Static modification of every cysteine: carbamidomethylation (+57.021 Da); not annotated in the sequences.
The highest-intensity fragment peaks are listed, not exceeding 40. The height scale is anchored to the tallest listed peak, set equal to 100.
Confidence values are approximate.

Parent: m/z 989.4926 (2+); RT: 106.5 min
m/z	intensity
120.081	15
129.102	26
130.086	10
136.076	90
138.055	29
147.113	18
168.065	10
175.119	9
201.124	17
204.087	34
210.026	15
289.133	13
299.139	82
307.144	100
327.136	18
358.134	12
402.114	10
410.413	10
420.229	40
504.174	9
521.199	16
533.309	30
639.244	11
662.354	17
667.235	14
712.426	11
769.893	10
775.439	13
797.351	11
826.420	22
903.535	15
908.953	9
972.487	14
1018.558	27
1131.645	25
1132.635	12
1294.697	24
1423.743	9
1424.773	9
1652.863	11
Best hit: YYGGNEYIDKIELLCK
Confidence: 0.90
Formula: C90H136N20O28S
Calculated mass: 1976.9554 Da
Precursor mass error: +7.7 ppm
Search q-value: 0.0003
Fragment annotation:
120.081	15	?
129.102	26	y1-18
130.086	10	y1-17
136.076	90	immonium Y
138.055	29	?
147.113	18	y1
168.065	10	?
175.119	9	?
201.124	17	?
204.087	34	?
210.026	15	?
289.133	13	y2-18
299.139	82	a2
307.144	100	y2
327.136	18	b2
358.134	12	internal GGNE
402.114	10	?
410.413	10	?
420.229	40	y3
504.174	9	?
521.199	16	?
533.309	30	y4
639.244	11	?
662.354	17	y5
667.235	14	b6-17
712.426	11	?
769.893	10	?
775.439	13	y6
797.351	11	?
826.420	22	y14^2+
903.535	15	y7
908.953	9	?
972.487	14	?
1018.558	27	y8
1131.645	25	y9
1132.635	12	?
1294.697	24	y10
1423.743	9	y11
1424.773	9	?
1652.863	11	?

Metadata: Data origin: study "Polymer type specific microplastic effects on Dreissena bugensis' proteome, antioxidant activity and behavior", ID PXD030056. The sample analysed here came from Dreissena rostriformis bugensis. Sample conditions: material: digestive gland. Protein cleavage by trypsin. Instrument: Q Exactive HF-X.